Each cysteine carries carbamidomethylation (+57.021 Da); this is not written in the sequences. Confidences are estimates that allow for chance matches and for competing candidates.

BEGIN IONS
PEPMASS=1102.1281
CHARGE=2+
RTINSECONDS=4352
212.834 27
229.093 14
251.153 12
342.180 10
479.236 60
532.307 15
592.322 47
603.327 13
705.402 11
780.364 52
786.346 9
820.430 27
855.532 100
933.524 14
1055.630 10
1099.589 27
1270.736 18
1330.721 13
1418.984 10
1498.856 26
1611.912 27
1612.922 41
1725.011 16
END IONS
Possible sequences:
* NNIHILDLSQTVPLLNSALK	0.99
Formula: C98H167N27O30
Matched intensity: 77%
Protein: Small ribosomal subunit protein uS2 (rpsB, Q57CX7)
Protein positions: 38-57
Protein's organism: Brucella abortus
Neutral mass: 2202.242 Da
Peak assignments:
229.093	b2
251.153	IH internal
342.180	b3
479.236	b4
532.307	y5
592.322	b5
705.402	b6
820.430	b7
855.532	y8
933.524	b8
1055.630	y10
1270.736	y12
1330.721	b12-H2O
1498.856	y14
1611.912	y15
1612.922	y15 M+1
1725.011	y16

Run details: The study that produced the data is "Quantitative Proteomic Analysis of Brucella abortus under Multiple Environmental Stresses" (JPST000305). The material is from Brucella abortus. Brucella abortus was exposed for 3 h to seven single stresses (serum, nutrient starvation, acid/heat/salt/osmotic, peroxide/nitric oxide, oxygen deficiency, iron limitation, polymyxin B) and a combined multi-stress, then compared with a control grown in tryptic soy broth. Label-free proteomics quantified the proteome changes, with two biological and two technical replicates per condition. Sample conditions: strain: 104-M; material: cells. Enzyme used for proteolysis: trypsin. The data come from Q Exactive.